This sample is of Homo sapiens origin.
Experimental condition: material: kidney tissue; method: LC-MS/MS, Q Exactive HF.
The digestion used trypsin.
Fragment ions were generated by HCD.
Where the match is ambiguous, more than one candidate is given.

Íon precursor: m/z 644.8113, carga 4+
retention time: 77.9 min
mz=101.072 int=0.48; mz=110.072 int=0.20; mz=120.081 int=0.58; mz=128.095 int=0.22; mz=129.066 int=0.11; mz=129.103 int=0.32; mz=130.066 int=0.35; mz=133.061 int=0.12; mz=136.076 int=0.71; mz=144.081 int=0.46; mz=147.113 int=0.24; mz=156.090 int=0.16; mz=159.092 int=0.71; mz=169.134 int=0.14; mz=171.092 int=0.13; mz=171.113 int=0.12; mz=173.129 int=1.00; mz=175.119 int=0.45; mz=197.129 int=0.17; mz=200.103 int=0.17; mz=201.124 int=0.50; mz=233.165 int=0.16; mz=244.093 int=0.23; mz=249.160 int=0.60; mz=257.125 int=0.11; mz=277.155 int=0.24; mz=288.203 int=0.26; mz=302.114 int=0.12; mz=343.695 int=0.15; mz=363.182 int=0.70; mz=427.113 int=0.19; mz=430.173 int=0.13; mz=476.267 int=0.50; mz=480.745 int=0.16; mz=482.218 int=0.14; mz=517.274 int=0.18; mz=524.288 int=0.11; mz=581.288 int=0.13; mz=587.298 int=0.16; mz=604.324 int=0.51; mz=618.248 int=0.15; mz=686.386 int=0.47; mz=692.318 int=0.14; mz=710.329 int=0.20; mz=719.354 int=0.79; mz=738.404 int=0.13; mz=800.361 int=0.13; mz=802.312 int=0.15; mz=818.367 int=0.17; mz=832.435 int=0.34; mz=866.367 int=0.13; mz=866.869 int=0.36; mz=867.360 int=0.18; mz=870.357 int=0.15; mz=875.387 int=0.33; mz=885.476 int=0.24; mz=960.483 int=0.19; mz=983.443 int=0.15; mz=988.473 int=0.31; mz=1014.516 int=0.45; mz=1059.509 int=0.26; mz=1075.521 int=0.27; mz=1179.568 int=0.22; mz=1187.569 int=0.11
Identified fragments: 175.119 (y1 +R), 363.182 (y3 +GM), 476.267 (y4 +L), 604.324 (y5 +Q), 719.354 (y6 +D), 832.435 (y7 +L), 960.483 (y8 +Q), 480.745 (y8²⁺), 1075.521 (y9 +D), 618.248 (b5), 818.367 (b7 +TV), 875.387 (b8 +G), 988.473 (b9 +L), 1059.509 (b10 +A), 1187.569 (b11 +Q), 587.298 (y5-NH3), 800.361 (b7-H2O), 171.113 (int. GL), 173.129 (int. TV-CO), 200.103 (int. AQ), 201.124 (int. TV), 244.093 (int. DQ), 257.125 (int. QQ), 302.114 (int. WD), 430.173 (int. QWD), 101.072 (Q immonium), 110.072 (H immonium), 136.076 (Y immonium), 159.092 (W immonium)
Assignment: YTEHSTVGLAQQWDQLDQLGMR
ID confidence: 0.99
Not ruled out: none
Monoisotopic mass: 2575.2125 Da | Intensity explained: 55% | Cleavages seen: 14 of 21 | Species: Homo sapiens | Observed mass: 2575.216 Da | Order not shown by the fragments: Y1-S5, T6-V7, Q12-W13, G20-M21